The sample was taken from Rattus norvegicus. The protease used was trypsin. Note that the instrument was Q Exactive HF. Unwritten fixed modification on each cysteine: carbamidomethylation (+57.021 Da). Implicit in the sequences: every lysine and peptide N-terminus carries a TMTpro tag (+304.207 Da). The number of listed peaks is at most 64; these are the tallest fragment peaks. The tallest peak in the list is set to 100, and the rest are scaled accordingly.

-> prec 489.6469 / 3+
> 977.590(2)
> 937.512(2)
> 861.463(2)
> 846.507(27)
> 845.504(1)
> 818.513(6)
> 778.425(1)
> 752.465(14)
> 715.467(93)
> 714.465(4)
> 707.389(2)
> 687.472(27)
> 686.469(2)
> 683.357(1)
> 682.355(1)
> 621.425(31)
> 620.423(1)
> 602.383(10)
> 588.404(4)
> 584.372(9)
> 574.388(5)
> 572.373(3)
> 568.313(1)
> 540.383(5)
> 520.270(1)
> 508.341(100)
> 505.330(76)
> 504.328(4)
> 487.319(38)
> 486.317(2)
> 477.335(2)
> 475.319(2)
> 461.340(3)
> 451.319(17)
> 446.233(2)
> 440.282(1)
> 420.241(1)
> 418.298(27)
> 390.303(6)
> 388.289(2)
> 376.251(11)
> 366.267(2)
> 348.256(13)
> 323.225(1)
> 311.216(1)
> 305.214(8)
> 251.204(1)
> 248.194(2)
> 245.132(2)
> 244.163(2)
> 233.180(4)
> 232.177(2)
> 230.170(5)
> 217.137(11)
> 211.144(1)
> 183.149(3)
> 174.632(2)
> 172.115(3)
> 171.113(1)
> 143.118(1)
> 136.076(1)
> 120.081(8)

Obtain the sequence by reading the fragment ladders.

The precursor appears at m/z 489.6469 with charge 3+; its neutral mass is 1465.919 Da.

y ladder, read from the C-terminal end, beginning with water plus a proton (19.018):
y1 451.319: +432.301 = K(+304.21)
y2 508.341: +57.022 = G
y3 621.425: +113.084 = L/I
y4 752.465: +131.040 = M
From: last y ion; to: whole peptide (MH+); difference: 714.46 = residues not identified by this step

Take a proton (1.007) as the start and read the b series from the N-terminus:
b1 418.298: +417.291 = L/I with the terminal +304.21
b2 505.330: +87.032 = S
b3 602.383: +97.053 = P
b4 715.467: +113.084 = L/I
b5 846.507: +131.040 = M
Last b ion to MH+ minus water: 602.41 = residues not identified by this step

The matched peptide reads LSPIMLGK and has a calculated mass of 1465.919 Da. The mass differences alone cannot distinguish L from I.

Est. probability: 99%
Ions assigned: 143.118 -> internal LG-CO, 171.113 -> internal LG, 183.149 -> internal PI-CO, 211.144 -> internal PI, 217.137 -> internal IM-CO, 245.132 -> internal IM, 305.214 -> whole tag, 311.216 -> y3++, 390.303 -> a1+, 418.298 -> b1+, 451.319 -> y1+, 477.335 -> a2+, 487.319 -> b2-H2O+, 505.330 -> b2+, 508.341 -> y2+, 574.388 -> a3+, 584.372 -> b3-H2O+, 602.383 -> b3+, 621.425 -> y3+, 687.472 -> a4+, 715.467 -> b4+, 752.465 -> y4+, 818.513 -> a5+, 846.507 -> b5+